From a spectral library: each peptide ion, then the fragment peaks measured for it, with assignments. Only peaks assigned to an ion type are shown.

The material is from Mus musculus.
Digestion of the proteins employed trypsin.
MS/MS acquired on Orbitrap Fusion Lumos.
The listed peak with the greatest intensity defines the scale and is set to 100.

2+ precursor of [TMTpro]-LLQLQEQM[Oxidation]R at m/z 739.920
175.12 [33] [y1]; 305.21 [32] [tag ion]; 386.21 [28] [y3-CH4SO]; 390.30 [31] [a1];
418.30 [100] [b1]; 450.21 [12] [y3]; 531.38 [42] [b2]; 643.31 [11] [y5-CH4SO];
659.44 [65] [b3]; 756.40 [19] [y6-CH4SO]; 772.52 [42] [b4]; 884.45 [23] [y7-CH4SO];
900.58 [31] [b5]; 997.54 [55] [y8-CH4SO]; 1029.62 [35] [b6]; 1061.54 [15] [y8];
1157.68 [15] [b7]
Estimated confidence: firm

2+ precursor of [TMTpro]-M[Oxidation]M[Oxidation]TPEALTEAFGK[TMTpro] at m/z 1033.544
305.21 [43] [tag ion]; 451.32 [49] [y1]; 452.25 [30] [b1]; 508.34 [100] [y2];
535.29 [30] [b2-CH4SO]; 636.33 [50] [b3-CH4SO]; 655.41 [61] [y3]; 700.33 [20] [b3];
726.45 [60] [y4]; 855.49 [37] [y5]; 862.43 [27] [b5-CH4SO]; 933.47 [24] [b6-CH4SO];
1046.55 [24] [b7-CH4SO]; 1069.62 [29] [y7]; 1140.66 [23] [y8]; 1276.64 [20] [b9-CH4SO];
1366.75 [91] [y10]
Estimated confidence: firm

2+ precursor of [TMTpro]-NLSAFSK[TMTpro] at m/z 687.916
305.21 [52] [tag ion]; 391.26 [14] [a1]; 419.26 [100] [b1]; 451.32 [77] [y1];
504.35 [28] [a2]; 532.34 [59] [b2]; 538.35 [69] [y2]; 591.38 [9] [a3];
619.37 [65] [b3]; 662.41 [17] [a4]; 672.40 [17] [b4-H2O]; 678.91 [9] [precursor-H2O²⁺];
685.42 [70] [y3]; 690.41 [71] [b4]; 756.46 [46] [y4]; 809.48 [22] [a5];
837.48 [67] [b5]; 843.49 [61] [y5]; 924.51 [28] [b6]; 956.57 [32] [y6]
Estimated confidence: firm